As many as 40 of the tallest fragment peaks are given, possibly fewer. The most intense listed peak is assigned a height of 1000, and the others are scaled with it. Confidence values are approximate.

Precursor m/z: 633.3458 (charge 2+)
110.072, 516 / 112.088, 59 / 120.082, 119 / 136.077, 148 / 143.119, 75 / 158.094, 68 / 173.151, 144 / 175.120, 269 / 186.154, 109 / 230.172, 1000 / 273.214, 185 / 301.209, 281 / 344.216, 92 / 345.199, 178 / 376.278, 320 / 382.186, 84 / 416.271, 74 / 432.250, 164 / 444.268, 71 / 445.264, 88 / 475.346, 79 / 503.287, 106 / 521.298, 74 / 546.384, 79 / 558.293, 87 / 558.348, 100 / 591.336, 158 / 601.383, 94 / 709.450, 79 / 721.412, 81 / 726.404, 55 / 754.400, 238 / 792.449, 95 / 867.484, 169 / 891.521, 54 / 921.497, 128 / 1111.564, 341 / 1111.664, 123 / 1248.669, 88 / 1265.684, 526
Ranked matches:
- (tmt)-DVFYLHSR 99%
Mods: a TMT 6/10/11-plex tag on the N-terminus; Theoretical neutral mass: 1264.6767 Da; Bonds covered: 6 of 7; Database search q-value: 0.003; Taxon: Cupriavidus necator; Observed mass: 1264.677 Da; Termini: one end was not made by the enzyme
Peak assignments: 175.120 (y1); 921.497 (y7); 345.199 (b1); 444.268 (b2); 591.336 (b3); 754.400 (b4); 867.484 (b5); 158.094 (y1-NH3); 382.186 (y3-NH3); 416.271 (a2); 726.404 (a4); 1265.684 (precursor); 110.072 (imm. H); 112.088 (imm. R-NH3); 120.082 (imm. F); 136.077 (imm. Y); 230.172 (tag ion)

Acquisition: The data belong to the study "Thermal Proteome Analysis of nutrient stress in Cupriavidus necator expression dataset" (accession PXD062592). The sample was obtained from Cupriavidus necator H16. Conditions of this sample: strain: H16; material: cells. Cleaved with trypsin. Instrument for these spectra: Q Exactive. Processing: isotope clusters collapsed and converted to charge 1; other peaks left as measured.